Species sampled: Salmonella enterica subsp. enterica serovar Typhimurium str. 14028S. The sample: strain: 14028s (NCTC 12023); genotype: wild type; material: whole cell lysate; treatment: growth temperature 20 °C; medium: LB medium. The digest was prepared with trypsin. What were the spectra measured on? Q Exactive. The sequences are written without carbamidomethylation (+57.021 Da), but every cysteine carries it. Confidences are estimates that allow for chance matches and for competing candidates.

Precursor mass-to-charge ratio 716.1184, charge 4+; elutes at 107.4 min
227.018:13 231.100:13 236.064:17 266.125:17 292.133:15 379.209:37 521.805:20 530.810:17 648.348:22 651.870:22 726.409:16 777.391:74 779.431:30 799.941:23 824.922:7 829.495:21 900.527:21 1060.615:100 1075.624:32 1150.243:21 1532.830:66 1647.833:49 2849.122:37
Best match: HQIPTAEYQNFTEIEPALAYLREK [90%]
Modified residues: none; Elemental formula: C130H197N33O40; Mass error: +1.7 ppm; Explained intensity: 56%; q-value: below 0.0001; Precursor neutral mass: 2860.444 Da; Residues the ladder does not order: H1-Q2, P4-A6, Y8-F11, T12-E13, I14-E15, P16-K24
Labelled peaks: 231.100 = internal-TE | 266.125 = b2+ | 379.209 = b3+ | 521.805 = y9-H2O++ | 530.810 = y9++ | 648.348 = b6+ | 651.870 = y11++ | 777.391 = b7+ | 1060.615 = y9+ | 1532.830 = y13+